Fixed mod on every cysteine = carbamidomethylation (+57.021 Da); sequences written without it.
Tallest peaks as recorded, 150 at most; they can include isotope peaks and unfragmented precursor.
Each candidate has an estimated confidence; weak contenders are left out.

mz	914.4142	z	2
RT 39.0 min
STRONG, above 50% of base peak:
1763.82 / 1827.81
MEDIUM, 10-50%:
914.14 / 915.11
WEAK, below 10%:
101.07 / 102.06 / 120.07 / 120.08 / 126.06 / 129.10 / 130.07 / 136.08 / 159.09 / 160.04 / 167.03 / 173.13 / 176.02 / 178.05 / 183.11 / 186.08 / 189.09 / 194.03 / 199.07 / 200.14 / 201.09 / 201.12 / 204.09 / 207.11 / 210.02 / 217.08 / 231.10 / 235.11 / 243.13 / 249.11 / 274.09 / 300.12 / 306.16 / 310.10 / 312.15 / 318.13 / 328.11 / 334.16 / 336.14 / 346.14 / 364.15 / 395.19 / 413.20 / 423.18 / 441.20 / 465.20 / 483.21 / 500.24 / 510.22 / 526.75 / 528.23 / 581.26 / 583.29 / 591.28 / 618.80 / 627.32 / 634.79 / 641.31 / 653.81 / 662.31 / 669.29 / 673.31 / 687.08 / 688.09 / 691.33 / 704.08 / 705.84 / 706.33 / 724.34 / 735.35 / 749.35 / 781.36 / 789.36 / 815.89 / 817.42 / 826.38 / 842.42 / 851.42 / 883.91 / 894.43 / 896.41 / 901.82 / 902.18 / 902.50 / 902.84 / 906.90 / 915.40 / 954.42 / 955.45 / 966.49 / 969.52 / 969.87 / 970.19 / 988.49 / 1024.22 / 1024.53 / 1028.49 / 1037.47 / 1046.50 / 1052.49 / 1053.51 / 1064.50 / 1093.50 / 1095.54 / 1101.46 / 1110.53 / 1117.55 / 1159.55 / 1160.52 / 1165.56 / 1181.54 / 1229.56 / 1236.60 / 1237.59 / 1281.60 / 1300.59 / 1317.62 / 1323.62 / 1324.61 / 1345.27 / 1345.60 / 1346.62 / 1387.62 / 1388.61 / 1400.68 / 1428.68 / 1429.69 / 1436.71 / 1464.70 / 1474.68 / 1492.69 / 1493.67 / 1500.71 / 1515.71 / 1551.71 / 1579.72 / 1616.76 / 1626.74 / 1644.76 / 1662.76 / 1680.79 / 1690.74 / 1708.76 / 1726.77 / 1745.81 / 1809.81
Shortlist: {"(pyro)-QSELSAKM(ox)REWFSET": 0.99}
Modified residues: cyclisation to pyroglutamate on the N-terminus and oxidation on M8 | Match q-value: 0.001 | Organism: Homo sapiens | Neutral mass: 1826.814 Da
Fragment annotation: {"1827.81": "parent", "1708.76": "b_14", "1644.76": "b_14-CH4SO", "1492.69": "b_12", "1464.70": "a_12", "441.20": "b_4", "1579.72": "b_13", "1229.56": "y_9", "1037.47": "y_8-CH4SO", "328.11": "b_3", "1387.62": "y_11", "510.22": "b_5-H2O", "1428.68": "b_12-CH4SO", "1690.74": "b_14-H2O", "528.23": "b_5", "1159.55": "b_10", "1165.56": "y_9-CH4SO", "1101.46": "y_8", "1300.59": "y_10", "413.20": "a_4", "1500.71": "y_12", "1515.71": "b_13-CH4SO", "1236.60": "y_10-CH4SO", "231.10": "y_2-H2O", "954.42": "y_7", "102.06": "y_1-H2O", "310.10": "b_3-H2O", "120.08": "F immonium", "1551.71": "a_13", "1436.71": "y_12-CH4SO", "581.26": "b_6-H2O", "318.13": "y_3-H2O", "159.09": "W immonium", "1323.62": "y_11-CH4SO", "673.31": "b_11^2", "1474.68": "b_12-H2O", "1095.54": "b_10-CH4SO", "483.21": "y_4", "199.07": "b_2", "249.11": "y_2", "120.07": "y_1", "364.15": "int(FSE)", "465.20": "y_4-H2O", "423.18": "b_4-H2O", "1429.69": "b_12-CH4SO iso1", "336.14": "y_3", "346.14": "int(FSE-H2O)", "781.36": "b_13-H2O^2", "101.07": "Q immonium", "966.49": "b_9-CH4SO", "300.12": "a_3", "669.29": "y_5"}

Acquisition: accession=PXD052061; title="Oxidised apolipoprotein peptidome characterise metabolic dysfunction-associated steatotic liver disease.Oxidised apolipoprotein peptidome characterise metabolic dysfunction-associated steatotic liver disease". This one is from Homo sapiens. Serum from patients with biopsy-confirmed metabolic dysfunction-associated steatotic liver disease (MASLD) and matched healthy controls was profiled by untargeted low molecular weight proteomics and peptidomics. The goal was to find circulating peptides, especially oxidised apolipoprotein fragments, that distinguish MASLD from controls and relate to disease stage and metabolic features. Sample details: material: serum. Keep in mind that nobody digested this sample with a protease before measuring it. Tandem mass spectra were obtained on Q Exactive.